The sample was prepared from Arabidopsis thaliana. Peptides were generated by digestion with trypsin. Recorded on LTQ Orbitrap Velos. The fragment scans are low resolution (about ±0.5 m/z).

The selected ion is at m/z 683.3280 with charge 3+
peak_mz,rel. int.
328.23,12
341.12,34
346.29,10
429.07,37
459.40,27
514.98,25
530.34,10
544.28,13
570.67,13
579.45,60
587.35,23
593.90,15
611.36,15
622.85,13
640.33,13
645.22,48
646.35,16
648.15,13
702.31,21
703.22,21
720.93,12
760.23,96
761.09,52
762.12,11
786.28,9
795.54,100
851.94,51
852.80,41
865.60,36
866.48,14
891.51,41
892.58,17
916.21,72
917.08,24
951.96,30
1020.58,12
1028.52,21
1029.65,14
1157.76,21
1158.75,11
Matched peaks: y3-H2O (328.23), y3 (346.29), y4 (459.40), b8^2 (514.98), y5 (530.34), b9^2 (579.45), b5 (587.35), y6 (645.22), y6 M+1 (646.35), b6 or b11^2 (702.31), y7 or b12^2 (760.23), b13^2 (795.54), b14^2 (851.94), b7 (865.60), b7 M+1 (866.48), y8 (891.51), y8 M+1 (892.58), b15^2 (916.21), y9 (1020.58), b8 (1028.52), b8 M+1 (1029.65), b9 (1157.76), b9 M+1 (1158.75)
Suggested sequence: (+26)-KTAFIDYYEMDDALQAK (confidence 0.65)